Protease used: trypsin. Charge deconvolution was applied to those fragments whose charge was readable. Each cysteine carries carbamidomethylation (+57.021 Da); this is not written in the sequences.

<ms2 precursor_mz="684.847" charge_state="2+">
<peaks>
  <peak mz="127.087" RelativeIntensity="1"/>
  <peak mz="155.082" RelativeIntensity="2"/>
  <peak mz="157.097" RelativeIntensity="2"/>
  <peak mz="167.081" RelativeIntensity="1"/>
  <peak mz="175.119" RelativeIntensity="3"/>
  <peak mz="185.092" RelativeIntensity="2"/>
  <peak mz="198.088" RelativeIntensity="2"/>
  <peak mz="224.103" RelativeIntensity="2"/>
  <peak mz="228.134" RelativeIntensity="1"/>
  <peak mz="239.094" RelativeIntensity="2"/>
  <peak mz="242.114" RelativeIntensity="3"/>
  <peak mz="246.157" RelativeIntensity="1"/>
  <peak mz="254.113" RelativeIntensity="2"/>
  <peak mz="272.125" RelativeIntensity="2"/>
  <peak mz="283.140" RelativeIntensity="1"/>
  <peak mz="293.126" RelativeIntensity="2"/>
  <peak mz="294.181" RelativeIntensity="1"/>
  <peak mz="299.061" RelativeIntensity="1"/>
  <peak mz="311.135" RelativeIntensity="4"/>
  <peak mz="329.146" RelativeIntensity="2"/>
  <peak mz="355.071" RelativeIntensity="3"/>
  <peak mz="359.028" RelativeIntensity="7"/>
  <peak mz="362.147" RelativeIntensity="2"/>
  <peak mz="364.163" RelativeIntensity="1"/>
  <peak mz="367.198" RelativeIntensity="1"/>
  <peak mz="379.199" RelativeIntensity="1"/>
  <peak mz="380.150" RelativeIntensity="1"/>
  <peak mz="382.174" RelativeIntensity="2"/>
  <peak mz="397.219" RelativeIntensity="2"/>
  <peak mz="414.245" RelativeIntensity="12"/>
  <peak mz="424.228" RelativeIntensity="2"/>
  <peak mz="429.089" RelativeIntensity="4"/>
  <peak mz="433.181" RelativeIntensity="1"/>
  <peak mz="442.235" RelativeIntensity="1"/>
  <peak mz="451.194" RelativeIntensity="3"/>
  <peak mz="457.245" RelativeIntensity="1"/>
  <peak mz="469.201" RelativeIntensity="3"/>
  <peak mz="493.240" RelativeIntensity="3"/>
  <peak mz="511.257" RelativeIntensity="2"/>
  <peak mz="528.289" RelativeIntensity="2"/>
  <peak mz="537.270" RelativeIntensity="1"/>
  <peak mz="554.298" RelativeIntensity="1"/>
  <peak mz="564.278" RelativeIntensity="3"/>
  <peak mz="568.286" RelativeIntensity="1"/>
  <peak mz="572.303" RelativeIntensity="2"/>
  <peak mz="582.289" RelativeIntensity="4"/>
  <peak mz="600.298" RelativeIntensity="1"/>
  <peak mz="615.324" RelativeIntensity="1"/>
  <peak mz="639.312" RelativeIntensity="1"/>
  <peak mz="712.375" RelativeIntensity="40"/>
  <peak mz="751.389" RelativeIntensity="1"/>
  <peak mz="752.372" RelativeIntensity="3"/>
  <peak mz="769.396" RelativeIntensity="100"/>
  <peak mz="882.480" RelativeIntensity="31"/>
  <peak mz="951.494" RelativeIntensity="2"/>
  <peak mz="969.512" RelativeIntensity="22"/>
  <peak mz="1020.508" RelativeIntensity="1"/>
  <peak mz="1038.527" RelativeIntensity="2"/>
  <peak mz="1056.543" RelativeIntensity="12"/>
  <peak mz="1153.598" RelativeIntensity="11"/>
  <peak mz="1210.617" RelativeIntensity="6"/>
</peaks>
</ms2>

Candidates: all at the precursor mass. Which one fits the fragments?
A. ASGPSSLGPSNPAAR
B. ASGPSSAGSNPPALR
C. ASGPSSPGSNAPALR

Answer: A
b and y ions matched: 13 for A, 6 for B and 6 for C.

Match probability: 99%
Identified fragments: 127.087 -> internal GP-CO, 155.082 -> internal GP, 157.097 -> internal PS-CO, 167.081 -> internal PS-H2O, 175.119 -> y1, 185.092 -> internal PS, 198.088 -> b3-H2O, 224.103 -> internal SGP-H2O, 242.114 -> internal SGP, 246.157 -> y2, 254.113 -> internal PSS-H2O, 272.125 -> internal PSS, 283.140 -> internal NPA, 329.146 -> internal SGPS, 382.174 -> b5-H2O, 397.219 -> y4-NH3, 414.245 -> y4, 469.201 -> b6-H2O, 511.257 -> y5-NH3, 528.289 -> y5, 572.303 -> a7, 582.289 -> b7-H2O, 600.298 -> b7, 615.324 -> y6, 639.312 -> b8-H2O, 712.375 -> y7, 751.389 -> y8-H2O, 752.372 -> y8-NH3, 769.396 -> y8, 882.480 -> y9, 951.494 -> y10-H2O, 969.512 -> y10, 1038.527 -> y11-H2O, 1056.543 -> y11, 1153.598 -> y12, 1210.617 -> y13